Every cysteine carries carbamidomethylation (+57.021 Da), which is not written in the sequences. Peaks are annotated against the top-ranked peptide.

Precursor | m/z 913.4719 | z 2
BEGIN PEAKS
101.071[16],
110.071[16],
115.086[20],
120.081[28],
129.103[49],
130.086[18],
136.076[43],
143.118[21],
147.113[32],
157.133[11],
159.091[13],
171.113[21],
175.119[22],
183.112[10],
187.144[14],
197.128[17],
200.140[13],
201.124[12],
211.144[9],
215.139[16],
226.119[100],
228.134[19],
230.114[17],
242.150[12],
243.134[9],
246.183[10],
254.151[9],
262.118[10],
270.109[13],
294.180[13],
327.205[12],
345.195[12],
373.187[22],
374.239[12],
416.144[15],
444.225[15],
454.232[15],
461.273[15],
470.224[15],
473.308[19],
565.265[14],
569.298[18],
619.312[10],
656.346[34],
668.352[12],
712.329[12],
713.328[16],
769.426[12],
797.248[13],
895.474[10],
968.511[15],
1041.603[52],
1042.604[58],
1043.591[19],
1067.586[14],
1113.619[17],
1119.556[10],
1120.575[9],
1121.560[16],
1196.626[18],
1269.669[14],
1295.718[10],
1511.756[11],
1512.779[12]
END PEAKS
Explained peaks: y_1 at 147.113 | y_7 at 968.511 | y_8 at 1067.586 | y_9 at 1196.626 | y_10 at 1295.718 | y_12 at 1511.756 | y_1-H2O at 129.103 | y_1-NH3 at 130.086 | immonium F at 120.081
Plausible peptides: {"DAKDTVEVFFEEIRK": 0.90}
Mods: none
Chemical formula: C82H128N20O27
Theoretical neutral mass: 1824.9258 Da
Intensity explained: 16%
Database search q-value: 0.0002
Organism: Vibrio cholerae

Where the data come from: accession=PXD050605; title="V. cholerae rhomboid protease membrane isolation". This one is from Vibrio cholerae O1 biovar El Tor str. N16961. Cells lysed by French Press, membranes pelleted by ultracentrifugation, SDS-PAGE gel cut into 10 bands, in-gel trypsin digestion, nanoLC-MS/MS on Orbitrap Fusion Lumos, data-dependent acquisition. Conditions of this sample: strain: N16961; material: membrane fraction; fraction: gel band 10. For digestion, trypsin was used. Instrument of acquisition: Orbitrap Fusion Lumos.